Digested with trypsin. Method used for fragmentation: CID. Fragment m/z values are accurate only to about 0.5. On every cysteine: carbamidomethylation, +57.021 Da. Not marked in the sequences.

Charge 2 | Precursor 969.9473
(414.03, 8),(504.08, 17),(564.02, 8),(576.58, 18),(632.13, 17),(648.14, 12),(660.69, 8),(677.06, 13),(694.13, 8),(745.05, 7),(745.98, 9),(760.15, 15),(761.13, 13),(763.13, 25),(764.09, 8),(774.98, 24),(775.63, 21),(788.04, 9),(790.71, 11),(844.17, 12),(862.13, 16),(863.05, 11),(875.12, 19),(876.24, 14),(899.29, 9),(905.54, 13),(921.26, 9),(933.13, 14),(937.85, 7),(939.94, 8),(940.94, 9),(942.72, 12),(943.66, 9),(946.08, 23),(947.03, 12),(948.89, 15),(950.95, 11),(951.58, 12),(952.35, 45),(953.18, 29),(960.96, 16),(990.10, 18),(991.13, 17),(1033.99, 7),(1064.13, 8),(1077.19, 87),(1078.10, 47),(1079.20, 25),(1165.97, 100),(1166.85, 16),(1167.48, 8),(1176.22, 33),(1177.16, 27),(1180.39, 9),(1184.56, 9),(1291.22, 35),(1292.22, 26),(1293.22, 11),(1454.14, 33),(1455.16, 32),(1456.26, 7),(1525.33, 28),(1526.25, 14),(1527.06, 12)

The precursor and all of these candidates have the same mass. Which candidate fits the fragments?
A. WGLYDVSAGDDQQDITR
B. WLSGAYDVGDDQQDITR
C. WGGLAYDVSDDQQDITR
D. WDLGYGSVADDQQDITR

It is C, WGGLAYDVSDDQQDITR.

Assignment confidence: confident, 99%
Ions assigned:
ion	m/z
b4+	414.03
y4+	504.08
y5+	632.13
b6+	648.14
b7-H2O+	745.05
y6+	760.15
b7+	763.13
b7+ iso1	764.09
b8-H2O+	844.17
b8+	862.13
b8+ iso1	863.05
y7+	875.12
precursor-H2O++	960.96
y8+	990.10
b10+	1064.13
y9+	1077.19
y9+ iso1	1078.10
y10+	1176.22
y10+ iso1	1177.16
y11+	1291.22
y11+ iso1	1292.22
y12+	1454.14
y12+ iso1	1455.16
y13+	1525.33
y13+ iso1	1526.25